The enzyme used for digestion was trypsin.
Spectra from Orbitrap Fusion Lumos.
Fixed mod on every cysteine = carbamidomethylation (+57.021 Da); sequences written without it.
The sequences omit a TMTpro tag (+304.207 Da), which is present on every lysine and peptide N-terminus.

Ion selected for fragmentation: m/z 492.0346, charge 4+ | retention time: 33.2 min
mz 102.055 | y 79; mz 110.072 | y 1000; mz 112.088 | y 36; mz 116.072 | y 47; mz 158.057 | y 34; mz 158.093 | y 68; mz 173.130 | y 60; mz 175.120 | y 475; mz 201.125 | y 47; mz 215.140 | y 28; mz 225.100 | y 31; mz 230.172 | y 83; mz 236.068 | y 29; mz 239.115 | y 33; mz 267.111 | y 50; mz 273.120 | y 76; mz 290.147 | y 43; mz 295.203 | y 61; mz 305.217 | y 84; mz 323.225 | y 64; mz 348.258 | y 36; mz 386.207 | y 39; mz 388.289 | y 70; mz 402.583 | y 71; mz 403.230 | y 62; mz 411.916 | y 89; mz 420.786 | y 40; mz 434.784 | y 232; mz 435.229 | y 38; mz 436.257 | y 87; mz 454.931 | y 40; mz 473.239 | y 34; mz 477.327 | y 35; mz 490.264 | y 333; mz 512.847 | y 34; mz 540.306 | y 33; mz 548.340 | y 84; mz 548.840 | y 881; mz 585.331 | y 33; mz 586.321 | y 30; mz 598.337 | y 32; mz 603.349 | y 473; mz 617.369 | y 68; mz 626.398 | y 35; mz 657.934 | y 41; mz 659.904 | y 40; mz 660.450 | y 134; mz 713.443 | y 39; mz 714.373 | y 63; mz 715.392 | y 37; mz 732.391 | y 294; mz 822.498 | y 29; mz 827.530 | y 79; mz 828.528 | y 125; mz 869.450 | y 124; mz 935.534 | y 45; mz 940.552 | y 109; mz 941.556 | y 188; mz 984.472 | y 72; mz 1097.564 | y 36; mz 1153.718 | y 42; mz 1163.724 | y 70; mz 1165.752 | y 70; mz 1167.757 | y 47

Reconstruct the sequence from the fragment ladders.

A neutral mass of 1964.109 Da follows from the precursor at m/z 492.0346 with charge 4+.

From a start of water plus a proton (19.018), the y ions read from the C-terminal end:
y1 175.120: +156.102 = R
y2 290.147: +115.027 = D
y3 403.230: +113.083 = L/I
y4 490.264: +87.034 = S
y5 603.349: +113.085 = L/I
y6 732.391: +129.042 = E
y7 869.450: +137.059 = H
y8 984.472: +115.022 = D
y9 1097.564: +113.092 = L/I
Last y -> MH+ (whole peptide): 867.55 = possibly K(+304.21) + M, after taking off the terminal +304.21

Putting the steps together: [gap 867.55]LDHELSLDR. This is not a full sequence. Any L could be I.

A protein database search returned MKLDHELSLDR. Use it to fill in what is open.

- [TMTpro]-MK[TMTpro]: calculated 867.550, observed 867.55
Whole peptide: calculated 1964.101 Da, measured 1964.109.

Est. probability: 0.99
Explained peaks: 110.072: H immonium, 548.840: b4++, 175.120: y1, 603.349: y5, 490.264: y4, 732.391: y6, 434.784: b2++, 869.450: y7, 411.916: b5+++, 436.257: b1, 305.217: tag ion, 102.055: E immonium, 273.120: y2-NH3, 984.472: y8, 158.093: y1-NH3, 617.369: b5++, 403.230: y3, 173.130: int(LS-CO), 267.111: int(HE), 201.125: int(LS), 290.147: y2, 454.931: b6+++, 386.207: y3-NH3, 435.229: y7++, 112.088: R-NH3 immonium, 1097.564: y9, 473.239: y4-NH3, 239.115: int(HE-CO), 586.321: y5-NH3